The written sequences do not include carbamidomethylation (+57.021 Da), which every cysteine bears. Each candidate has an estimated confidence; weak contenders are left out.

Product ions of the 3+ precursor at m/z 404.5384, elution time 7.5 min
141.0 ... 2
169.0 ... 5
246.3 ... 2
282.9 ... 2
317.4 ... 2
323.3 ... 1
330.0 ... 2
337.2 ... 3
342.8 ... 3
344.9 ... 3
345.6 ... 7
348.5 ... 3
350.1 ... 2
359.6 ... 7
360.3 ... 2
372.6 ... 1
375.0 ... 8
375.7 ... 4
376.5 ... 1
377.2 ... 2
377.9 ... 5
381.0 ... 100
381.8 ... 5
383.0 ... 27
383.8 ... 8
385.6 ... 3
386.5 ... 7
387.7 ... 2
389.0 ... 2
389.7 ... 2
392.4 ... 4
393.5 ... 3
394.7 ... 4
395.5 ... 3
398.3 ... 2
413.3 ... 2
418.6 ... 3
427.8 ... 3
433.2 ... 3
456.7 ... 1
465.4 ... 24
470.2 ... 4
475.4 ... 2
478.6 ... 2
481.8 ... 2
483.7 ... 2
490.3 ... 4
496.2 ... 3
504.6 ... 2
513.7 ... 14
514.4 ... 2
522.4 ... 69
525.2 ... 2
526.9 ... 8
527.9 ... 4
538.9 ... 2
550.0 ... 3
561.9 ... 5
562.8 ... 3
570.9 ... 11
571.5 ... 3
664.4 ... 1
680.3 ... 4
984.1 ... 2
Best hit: APNGQTM[Oxidation]HIAR
Chance of being right: 99%
PTMs: oxidation on M7
Theoretical neutral mass: 1210.5877 Da
Share of listed intensity explained: 54%
Bonds covered: 5 of 10
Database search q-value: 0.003
Observed mass: 1210.593 Da
Order not fixed by the main ion series: G4-M7, H8-I9, A10-R11
Peak identities:
141.0	a2
169.0	b2
381.0	y10^3
465.4	y8^2
483.7	b9^2
496.2	y4
513.7	y9-NH3^2 or y9-H2O^2
522.4	y9^2
570.9	y10^2

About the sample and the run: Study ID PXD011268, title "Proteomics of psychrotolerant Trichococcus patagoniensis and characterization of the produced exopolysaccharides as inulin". Organism of origin: Trichococcus patagoniensis. The sample: strain: DSM 18806T; material: cells; treatment: growth at 0 °C; extract: French press lysate, in-gel tryptic digest; fraction: gel slice a. The proteins were cleaved with trypsin. For these measurements the instrument was LTQ Orbitrap and fragmentation was done by CID. Fragments were measured at unit resolution, so match them within 0.5 m/z.